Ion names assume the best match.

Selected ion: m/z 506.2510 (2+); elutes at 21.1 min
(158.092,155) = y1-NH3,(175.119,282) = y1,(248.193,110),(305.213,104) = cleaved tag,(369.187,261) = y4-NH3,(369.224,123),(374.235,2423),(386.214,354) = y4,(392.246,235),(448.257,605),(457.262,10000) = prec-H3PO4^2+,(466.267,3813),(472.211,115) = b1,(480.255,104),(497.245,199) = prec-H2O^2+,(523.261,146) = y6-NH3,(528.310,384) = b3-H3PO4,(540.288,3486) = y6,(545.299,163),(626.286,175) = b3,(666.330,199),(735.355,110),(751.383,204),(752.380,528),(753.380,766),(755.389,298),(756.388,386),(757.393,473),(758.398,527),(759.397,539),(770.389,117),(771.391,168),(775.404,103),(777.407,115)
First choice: (tmtpro)-S(ph)PGPGGR
Reliability: high
Runners-up: none
PTMs: a TMTpro tag on the N-terminus and phosphorylation on S1 | Chemical formula: C33[13C]7H68N11[15N]2O15P | Monoisotopic mass: 1010.4871 Da | Explained intensity: 56% | Backbone bonds with an ion: 3 of 6 | From protein: Alpha-2C adrenergic receptor (ADRA2C, P18825) | Precursor neutral mass: 1010.487 Da | Residues the ladder does not order: P2-G3, P4-G6

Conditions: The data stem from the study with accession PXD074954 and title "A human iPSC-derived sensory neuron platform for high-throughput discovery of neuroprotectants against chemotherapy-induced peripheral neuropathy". The sample was sourced from Homo sapiens. Sample conditions: run type: fraction series; extract: Fe-NTA phosphopeptide enrichment; fraction: 7. Digestion was done with trypsin. Spectra were recorded on Orbitrap Ascend using HCD fragmentation.